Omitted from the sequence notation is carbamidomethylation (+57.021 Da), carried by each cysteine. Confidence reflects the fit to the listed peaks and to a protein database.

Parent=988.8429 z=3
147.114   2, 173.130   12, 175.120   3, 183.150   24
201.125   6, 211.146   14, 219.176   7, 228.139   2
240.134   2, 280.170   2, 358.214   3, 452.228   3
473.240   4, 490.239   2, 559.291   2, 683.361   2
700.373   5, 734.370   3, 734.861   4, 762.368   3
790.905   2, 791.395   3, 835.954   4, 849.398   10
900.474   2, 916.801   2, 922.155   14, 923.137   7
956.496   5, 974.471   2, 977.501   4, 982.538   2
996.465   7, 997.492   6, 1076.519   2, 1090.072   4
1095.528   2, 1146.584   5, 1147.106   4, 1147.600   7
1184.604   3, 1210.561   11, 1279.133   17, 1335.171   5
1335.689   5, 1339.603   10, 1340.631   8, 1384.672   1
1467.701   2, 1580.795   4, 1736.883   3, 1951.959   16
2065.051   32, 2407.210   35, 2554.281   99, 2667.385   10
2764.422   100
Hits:
1) VTPIFDNIISQGVLKEDVFSFYYNR | high
Molecular formula: C139H206N32O40
Calculated monoisotopic mass: 2963.5069 Da
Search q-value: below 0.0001
Protein match: Renin (REN, P00797)
Location: 206-230
Organism: Homo sapiens
Precursor neutral mass: 2963.507 Da
Annotation: a(2) (173.130) | y(1) (175.120) | internal-PI-CO (183.150) | b(2) (201.125) | internal-PI (211.146) | b(3)-H2O (280.170) | internal-PIF (358.214) | y(3) (452.228) | internal-PIFD (473.240) | internal-PIFDNI (700.373) | y(5) (762.368) | y(12)²⁺ (790.905) | y(6) (849.398) | y(7) (996.465) | y(8) (1095.528) | y(19)²⁺ (1146.584) | y(9) (1210.561) | y(10) (1339.603) | y(11) (1467.701) | y(12) (1580.795) | y(14) (1736.883) | y(16) (1951.959) | y(17) (2065.051) | y(20) (2407.210) | y(21) (2554.281) | y(22) (2667.385) | y(23) (2764.422)

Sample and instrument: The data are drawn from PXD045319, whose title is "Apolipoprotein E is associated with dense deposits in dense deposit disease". The sample analysed here came from Homo sapiens. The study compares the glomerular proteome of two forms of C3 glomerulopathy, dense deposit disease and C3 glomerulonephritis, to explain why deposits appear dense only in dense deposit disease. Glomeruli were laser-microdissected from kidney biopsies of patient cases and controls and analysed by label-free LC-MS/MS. Experimental condition: material: laser-microdissected glomeruli (FFPE kidney biopsy); clinical group: C3 glomerulonephritis. Protein digestion was performed with trypsin.